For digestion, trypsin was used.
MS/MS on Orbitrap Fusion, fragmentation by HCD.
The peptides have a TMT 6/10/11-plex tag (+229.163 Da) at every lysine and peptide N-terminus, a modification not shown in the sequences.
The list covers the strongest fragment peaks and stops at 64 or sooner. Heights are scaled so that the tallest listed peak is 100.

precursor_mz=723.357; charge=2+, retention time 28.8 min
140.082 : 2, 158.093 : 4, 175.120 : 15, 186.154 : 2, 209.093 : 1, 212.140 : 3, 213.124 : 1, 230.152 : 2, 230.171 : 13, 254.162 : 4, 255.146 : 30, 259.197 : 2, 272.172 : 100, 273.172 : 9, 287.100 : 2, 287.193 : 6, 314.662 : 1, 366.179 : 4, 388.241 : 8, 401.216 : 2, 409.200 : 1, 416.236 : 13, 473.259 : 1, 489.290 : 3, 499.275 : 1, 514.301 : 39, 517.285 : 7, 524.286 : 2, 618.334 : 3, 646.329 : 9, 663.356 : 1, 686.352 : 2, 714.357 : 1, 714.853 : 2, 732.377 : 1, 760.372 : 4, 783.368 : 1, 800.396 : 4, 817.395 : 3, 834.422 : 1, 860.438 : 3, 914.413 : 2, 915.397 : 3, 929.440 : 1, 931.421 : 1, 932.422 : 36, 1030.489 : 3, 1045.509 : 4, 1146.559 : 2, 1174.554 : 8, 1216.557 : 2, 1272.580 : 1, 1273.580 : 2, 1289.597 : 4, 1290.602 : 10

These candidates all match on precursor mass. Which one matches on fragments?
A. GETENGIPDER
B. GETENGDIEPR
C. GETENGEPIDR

Choice B (GETENGDIEPR). Matched b and y ions: 11 for A, 17 for B and 11 for C.

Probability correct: 0.99
Assignments:
* 158.09 = y1-NH3
* 175.12 = y1
* 230.17 = intact tag
* 254.16 = y2-H2O
* 255.15 = y2-NH3
* 259.20 = a1
* 272.17 = y2
* 287.10 = int(NGD)
* 287.19 = b1
* 388.24 = a2
* 401.22 = y3
* 416.24 = b2
* 489.29 = a3
* 499.28 = b3-H2O
* 514.30 = y4
* 517.29 = b3
* 618.33 = a4
* 646.33 = b4
* 686.35 = y6
* 714.36 = prec-H2O^2
* 714.85 = prec-NH3^2
* 732.38 = a5
* 760.37 = b5
* 783.37 = y7-NH3
* 800.40 = y7
* 817.40 = b6
* 914.41 = b7-H2O
* 915.40 = b7-NH3
* 929.44 = y8
* 932.42 = b7
* 1030.49 = y9
* 1045.51 = b8
* 1146.56 = a9
* 1174.55 = b9